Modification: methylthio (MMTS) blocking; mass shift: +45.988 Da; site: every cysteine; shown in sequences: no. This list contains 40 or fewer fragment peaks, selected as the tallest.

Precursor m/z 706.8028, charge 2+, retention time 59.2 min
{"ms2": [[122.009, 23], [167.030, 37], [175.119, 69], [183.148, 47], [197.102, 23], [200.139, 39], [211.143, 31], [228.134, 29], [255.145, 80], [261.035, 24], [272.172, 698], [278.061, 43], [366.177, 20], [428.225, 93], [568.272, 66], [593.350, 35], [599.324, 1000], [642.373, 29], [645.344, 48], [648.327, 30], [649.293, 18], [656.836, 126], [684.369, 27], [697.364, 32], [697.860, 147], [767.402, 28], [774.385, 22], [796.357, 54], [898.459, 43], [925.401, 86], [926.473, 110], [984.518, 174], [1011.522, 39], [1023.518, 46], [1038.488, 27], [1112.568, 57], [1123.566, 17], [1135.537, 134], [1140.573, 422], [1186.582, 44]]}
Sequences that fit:
1) CQPIEFDSTGNR, 90%
Chemical formula: C57H89N17O21S2
Precursor mass error: +3.5 ppm
Intensity explained: 13%
Bond coverage: 6 of 11
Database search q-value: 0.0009
Precursor neutral mass: 1411.591 Da
Residues the ladder does not order: C1-Q2, D7-N11
Matched peaks: y1 = 175.119, y6 = 649.293, y7 = 796.357, y8 = 925.401, y9 = 1038.488, y10 = 1135.537, y10^2+ = 568.272, b2 = 278.061, b2-17 = 261.035, a1 = 122.009

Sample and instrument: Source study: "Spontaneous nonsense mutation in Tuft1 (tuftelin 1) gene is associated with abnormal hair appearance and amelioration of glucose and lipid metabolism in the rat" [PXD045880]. The biological material was derived from Rattus norvegicus. Liver powder solubilised in 1% SDS, reduced with TCEP, alkylated with MMTS, SP4 cleanup, Lys-C/trypsin digestion, C18 desalting; 50 cm C18 nanoLC, 120 min gradient, Orbitrap Exploris 480 DDA with FAIMS (-40/-60 V). Conditions of this sample: strain: BXH6 recombinant inbred; material: liver; genotype: Tuft1 nonsense mutant. Digestion of the proteins employed trypsin. MS/MS on Orbitrap Exploris 480, fragmentation by HCD.